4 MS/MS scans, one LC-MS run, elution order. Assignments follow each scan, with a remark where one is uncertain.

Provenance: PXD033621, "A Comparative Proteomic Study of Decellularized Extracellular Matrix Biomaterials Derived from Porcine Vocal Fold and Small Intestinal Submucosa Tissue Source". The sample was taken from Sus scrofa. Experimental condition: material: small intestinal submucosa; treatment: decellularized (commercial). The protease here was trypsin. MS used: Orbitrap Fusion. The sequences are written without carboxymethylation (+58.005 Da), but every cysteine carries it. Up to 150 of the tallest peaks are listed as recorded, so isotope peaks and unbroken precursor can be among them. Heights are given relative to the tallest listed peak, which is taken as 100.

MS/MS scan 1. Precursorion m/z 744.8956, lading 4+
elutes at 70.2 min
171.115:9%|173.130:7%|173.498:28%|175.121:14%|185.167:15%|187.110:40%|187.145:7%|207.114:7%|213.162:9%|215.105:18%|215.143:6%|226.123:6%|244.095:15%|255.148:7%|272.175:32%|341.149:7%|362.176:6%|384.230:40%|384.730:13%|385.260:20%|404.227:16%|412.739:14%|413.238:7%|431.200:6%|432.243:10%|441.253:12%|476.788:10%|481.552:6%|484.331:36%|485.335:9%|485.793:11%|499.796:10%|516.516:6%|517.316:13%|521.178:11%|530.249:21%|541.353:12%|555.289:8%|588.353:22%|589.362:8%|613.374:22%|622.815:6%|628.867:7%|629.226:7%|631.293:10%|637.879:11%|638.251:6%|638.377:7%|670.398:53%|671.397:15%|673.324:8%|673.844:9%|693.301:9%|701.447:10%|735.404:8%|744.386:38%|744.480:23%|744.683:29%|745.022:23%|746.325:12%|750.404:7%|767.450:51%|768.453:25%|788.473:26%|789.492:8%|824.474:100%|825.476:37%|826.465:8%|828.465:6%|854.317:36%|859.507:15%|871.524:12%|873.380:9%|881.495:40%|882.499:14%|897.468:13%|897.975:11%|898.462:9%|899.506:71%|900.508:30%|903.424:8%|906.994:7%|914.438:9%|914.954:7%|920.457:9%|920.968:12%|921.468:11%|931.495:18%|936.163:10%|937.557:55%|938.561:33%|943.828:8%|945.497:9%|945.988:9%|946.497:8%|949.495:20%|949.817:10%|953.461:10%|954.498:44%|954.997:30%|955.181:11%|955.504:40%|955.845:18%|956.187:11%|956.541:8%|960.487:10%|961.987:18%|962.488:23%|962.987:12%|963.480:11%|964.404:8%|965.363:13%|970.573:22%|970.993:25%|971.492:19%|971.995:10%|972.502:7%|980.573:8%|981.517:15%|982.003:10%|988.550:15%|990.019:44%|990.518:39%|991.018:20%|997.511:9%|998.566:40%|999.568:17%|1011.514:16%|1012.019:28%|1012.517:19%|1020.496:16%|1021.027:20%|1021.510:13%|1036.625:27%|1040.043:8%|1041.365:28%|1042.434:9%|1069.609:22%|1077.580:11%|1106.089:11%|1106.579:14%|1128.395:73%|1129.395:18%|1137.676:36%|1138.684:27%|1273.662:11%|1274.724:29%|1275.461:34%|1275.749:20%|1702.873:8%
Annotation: 175.12 is y1 +R; 272.18 is y2 +P; 385.26 is y3 +L; 484.33 is y4 +V; 613.37 is y5 +E; 670.40 is y6 +G; 767.45 is y7 +P; 384.23 is y7++; 824.47 is y8 +G; 412.74 is y8++; 937.56 is y9 +L; 1036.63 is y10 +V; 1137.68 is y11 +T; 1274.72 is y12 +H; 637.88 is y12++; 897.47 is y16++; 954.50 is y17++ +N; 990.02 is y18++ +A; 936.16 is y26+++; 955.18 is y27+++ +G; 171.12 is b2 +LG; 541.35 is b5 +TIR; 899.51 is b9; 998.57 is b10 +V; 499.80 is b10++; 1069.61 is b11 +A; 673.84 is b13++ +NM[Dioxidation]; 1702.87 is b16 +NEI; 920.46 is b17++ +H; 970.99 is b18++ +T; 255.15 is y2-NH3; 404.23 is y8-NH3++; 628.87 is y12-H2O++; 945.50 is y17-H2O++; 981.52 is y18-NH3++; 881.50 is b9-H2O; 441.25 is b9-H2O++; 980.57 is b10-H2O; 961.99 is b18-H2O++; 1011.51 is b19-H2O++; 1012.02 is b19-NH3++; 970.57 is a10; 185.17 is int VL-CO; 187.11 is int SV; 187.15 is int TI-CO; 213.16 is int VL; 215.14 is int TI; 244.10 is int NE; 341.15 is int GPGE; 384.73 is y7++ 13C; 413.24 is y8++ 13C; 485.34 is y4 13C; 638.38 is y12++ 13C; 671.40 is y6 13C; 768.45 is y7 13C; 825.48 is y8 13C; 882.50 is b9-H2O 13C; 897.98 is y16++ 13C; 900.51 is b9 13C; 938.56 is y9 13C; 955.00 is y17++ 13C; 955.50 is y17++ 13C2; 962.49 is b18-H2O++ 13C; 962.99 is b18-H2O++ 13C2; 963.48 is b18-H2O++ 13C3; 971.49 is b18++ 13C; 972.00 is b18++ 13C2; 972.50 is b18++ 13C3; 990.52 is y18++ 13C; 991.02 is y18++ 13C2; 999.57 is b10 13C; 1012.52 is b19-NH3++ 13C; 1138.68 is y11 13C
Peptide candidates:
1. LGTIRPSSSVANM[Dioxidation]NEIHTVLGPGEVLPR, fairly high, 85%
Mass error: +1.2 ppm | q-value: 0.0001 | Neutral mass: 2975.553 Da

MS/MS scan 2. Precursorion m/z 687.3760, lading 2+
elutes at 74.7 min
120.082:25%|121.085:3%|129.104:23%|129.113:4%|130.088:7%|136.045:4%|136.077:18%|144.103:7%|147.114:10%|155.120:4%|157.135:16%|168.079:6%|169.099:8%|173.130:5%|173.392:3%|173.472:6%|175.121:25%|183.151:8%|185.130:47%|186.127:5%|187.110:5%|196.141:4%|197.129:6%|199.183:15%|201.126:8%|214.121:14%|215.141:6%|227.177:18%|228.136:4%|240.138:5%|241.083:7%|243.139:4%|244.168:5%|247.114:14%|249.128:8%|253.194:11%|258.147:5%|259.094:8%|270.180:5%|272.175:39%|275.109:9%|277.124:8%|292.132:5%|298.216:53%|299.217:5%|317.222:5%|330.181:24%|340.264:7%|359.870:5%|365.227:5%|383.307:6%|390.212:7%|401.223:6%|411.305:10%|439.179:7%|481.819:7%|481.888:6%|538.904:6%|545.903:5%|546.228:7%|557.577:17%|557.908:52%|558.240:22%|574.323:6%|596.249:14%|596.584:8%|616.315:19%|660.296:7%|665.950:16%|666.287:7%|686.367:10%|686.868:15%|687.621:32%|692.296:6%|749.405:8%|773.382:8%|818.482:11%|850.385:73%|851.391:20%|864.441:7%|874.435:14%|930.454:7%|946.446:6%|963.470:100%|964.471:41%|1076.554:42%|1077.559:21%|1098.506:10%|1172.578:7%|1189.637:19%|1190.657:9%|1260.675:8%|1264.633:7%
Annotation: 175.12 is y1 +R; 272.18 is y2 +P; 401.22 is y3 +E; 616.32 is y5 +SQ; 850.39 is y7 +M[Dioxidation]A; 963.47 is y8 +L; 1076.55 is y9 +L; 1189.64 is y10 +L; 1260.68 is y11 +A; 185.13 is b2 +IA; 298.22 is b3 +L; 411.31 is b4 +L; 946.45 is y8-NH3; 157.14 is a2; 383.31 is a4; 199.18 is int LL-CO; 227.18 is int LL; 249.13 is int LM[Dioxidation]-CO; 277.12 is int LM[Dioxidation]; 340.26 is int LLL; 390.21 is int LLM[Dioxidation]; 299.22 is b3 13C; 851.39 is y7 13C; 964.47 is y8 13C; 1077.56 is y9 13C
Peptide candidates:
1. IALLLM[Dioxidation]ASQEPR, fairly high, 85%
Mass error: -0.7 ppm | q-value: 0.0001 | Neutral mass: 1372.737 Da

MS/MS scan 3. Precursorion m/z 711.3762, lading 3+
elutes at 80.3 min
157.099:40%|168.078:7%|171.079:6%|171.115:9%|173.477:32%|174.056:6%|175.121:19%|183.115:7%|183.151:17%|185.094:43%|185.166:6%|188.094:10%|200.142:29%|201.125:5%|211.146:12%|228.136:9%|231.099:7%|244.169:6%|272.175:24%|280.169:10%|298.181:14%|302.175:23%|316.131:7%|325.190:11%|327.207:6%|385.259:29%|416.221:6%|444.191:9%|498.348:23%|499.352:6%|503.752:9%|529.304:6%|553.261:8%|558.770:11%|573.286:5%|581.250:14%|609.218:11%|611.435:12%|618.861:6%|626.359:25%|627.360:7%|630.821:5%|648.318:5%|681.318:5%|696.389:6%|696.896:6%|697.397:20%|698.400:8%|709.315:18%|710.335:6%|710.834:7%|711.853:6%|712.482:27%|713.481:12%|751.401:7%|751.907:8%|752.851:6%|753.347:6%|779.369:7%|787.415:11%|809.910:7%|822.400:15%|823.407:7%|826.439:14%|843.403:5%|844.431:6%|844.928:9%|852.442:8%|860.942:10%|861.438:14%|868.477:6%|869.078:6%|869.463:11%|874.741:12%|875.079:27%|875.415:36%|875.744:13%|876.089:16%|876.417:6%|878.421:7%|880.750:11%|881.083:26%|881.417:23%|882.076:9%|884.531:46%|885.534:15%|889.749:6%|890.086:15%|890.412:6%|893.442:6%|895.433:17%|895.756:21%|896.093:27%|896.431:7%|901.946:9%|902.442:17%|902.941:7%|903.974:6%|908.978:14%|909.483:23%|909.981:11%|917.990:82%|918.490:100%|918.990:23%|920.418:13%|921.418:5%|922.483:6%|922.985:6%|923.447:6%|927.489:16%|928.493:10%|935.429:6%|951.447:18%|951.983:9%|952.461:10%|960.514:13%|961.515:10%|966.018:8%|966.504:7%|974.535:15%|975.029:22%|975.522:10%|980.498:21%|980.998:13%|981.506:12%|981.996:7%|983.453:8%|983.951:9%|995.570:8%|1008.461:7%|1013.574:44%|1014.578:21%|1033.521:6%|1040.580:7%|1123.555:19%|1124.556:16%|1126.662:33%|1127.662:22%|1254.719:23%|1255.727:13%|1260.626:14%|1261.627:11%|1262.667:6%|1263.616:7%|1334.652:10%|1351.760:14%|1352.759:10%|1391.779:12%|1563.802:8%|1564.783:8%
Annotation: 175.12 is y1 +R; 272.18 is y2 +P; 385.26 is y3 +I; 498.35 is y4 +I; 611.44 is y5 +L; 884.53 is y8 +GDT; 1013.57 is y9 +E; 1126.66 is y10 +L; 1254.72 is y11 +Q; 1391.78 is y12 +H; 696.39 is y12++; 869.46 is y14++ +W[Dioxidation]Q; 917.99 is y15++ +P; 974.54 is y16++ +L; 185.09 is b2 +SP; 298.18 is b3 +L; 878.42 is b7; 503.75 is b8++ +Q; 995.57 is y9-H2O; 618.86 is y11-H2O++; 751.91 is y13-NH3++; 860.94 is y14-NH3++; 908.98 is y15-H2O++; 909.48 is y15-NH3++; 966.02 is y16-NH3++; 280.17 is b3-H2O; 752.85 is b13-NH3++; 922.48 is b16-NH3++; 157.10 is a2; 444.19 is int PW[Dioxidation]Q; 581.25 is int PW[Dioxidation]QH; 709.32 is int PW[Dioxidation]QHQ; 822.40 is int PW[Dioxidation]QHQL; 499.35 is y4 13C; 696.90 is y12++ 13C; 753.35 is b13-NH3++ 13C; 823.41 is int PW[Dioxidation]QHQL 13C; 861.44 is y14-NH3++ 13C; 885.53 is y8 13C; 909.98 is y15-NH3++ 13C; 918.49 is y15++ 13C; 918.99 is y15++ 13C2; 922.99 is b16-NH3++ 13C; 975.03 is y16++ 13C; 975.52 is y16++ 13C2; 1014.58 is y9 13C; 1127.66 is y10 13C; 1255.73 is y11 13C
Peptide candidates:
1. SPLPW[Dioxidation]QHQLEGDTLIIPR, fairly high, 85%
Mass error: +0.3 ppm | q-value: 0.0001 | Neutral mass: 2131.107 Da

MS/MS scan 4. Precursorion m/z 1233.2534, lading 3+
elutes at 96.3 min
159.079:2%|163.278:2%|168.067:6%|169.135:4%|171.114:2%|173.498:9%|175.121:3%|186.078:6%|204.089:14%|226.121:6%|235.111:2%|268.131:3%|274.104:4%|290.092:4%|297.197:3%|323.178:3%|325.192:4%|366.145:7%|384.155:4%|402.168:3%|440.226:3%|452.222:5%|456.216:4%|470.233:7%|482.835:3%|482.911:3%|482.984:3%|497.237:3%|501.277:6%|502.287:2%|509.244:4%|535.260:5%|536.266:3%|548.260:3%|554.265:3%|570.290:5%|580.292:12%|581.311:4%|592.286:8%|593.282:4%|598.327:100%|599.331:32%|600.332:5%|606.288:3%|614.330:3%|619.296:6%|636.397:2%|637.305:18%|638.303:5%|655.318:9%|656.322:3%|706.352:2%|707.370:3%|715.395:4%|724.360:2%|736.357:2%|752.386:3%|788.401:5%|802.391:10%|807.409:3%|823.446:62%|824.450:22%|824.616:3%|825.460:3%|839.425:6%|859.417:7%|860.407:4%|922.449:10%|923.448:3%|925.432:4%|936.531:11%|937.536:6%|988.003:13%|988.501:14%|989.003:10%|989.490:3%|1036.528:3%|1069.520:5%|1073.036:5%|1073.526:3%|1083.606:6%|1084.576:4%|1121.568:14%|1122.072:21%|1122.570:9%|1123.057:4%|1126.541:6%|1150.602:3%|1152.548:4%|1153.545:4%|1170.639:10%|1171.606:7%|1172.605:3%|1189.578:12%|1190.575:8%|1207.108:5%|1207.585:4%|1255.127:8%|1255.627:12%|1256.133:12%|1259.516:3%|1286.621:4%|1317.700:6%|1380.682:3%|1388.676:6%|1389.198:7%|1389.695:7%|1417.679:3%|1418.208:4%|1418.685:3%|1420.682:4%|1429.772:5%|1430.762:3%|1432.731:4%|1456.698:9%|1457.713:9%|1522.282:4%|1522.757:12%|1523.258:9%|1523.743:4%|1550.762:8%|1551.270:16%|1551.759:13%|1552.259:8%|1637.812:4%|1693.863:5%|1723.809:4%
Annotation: 501.28 is y4; 598.33 is y5 +P; 823.45 is y7 +PQ; 936.53 is y8 +L; 1083.61 is y9 +F; 1170.64 is y10 +S; 1317.70 is y11 +F; 1432.73 is y12 +D; 1693.86 is y15 +GGF; 988.00 is y18++ +PPS; 1073.04 is y20++ +P[Oxidation]G; 1121.57 is y21++ +P; 1255.13 is y24++ +PP[Oxidation]G; 1388.68 is y27++ +P[Oxidation]PG; 1550.76 is y31++; 159.08 is b2 +TG; 274.10 is b3 +D; 402.17 is b5 +AG; 655.32 is b8 +PVG; 922.45 is b11 +PP[Oxidation]G; 1189.58 is b14 +P[Oxidation]PG; 1286.62 is b15 +P; 1456.70 is b17 +P[Oxidation]G; 1723.81 is b20 +PP[Oxidation]G; 581.31 is y5-NH3; 384.16 is b5-H2O; 580.29 is b7-H2O; 637.31 is b8-H2O; 226.12 is int AGP; 268.13 is int GPP[Oxidation]; 323.18 is int PQP; 325.19 is int AGPV; 452.22 is int PPQE; 509.24 is int P[Oxidation]GPPSG; 535.26 is int PP[Oxidation]GP[Oxidation]PG; 536.27 is int PP[Oxidation]GP[Oxidation]PG 13C; 599.33 is y5 13C; 600.33 is y5 13C2; 638.30 is b8-H2O 13C; 656.32 is b8 13C; 824.45 is y7 13C; 825.46 is y7 13C2; 923.45 is b11 13C; 937.54 is y8 13C; 988.50 is y18++ 13C; 989.00 is y18++ 13C2; 1122.07 is y21++ 13C; 1122.57 is y21++ 13C2; 1190.58 is b14 13C; 1255.63 is y24++ 13C; 1256.13 is y24++ 13C2; 1457.71 is b17 13C; 1551.27 is y31++ 13C; 1551.76 is y31++ 13C2; 1552.26 is y31++ 13C3
Peptide candidates:
1. TGDAGPVGPP[Oxidation]GP[Oxidation]PGPP[Oxidation]GPP[Oxidation]GPPSGGFDFSFLPQPPQEK, very low, 15%
2. TGDAGPVGP[Oxidation]PGPP[Oxidation]GPP[Oxidation]GPP[Oxidation]GPPSGGFDFSFLPQPPQEK, very low, 15%
Neutral mass: 3696.738 Da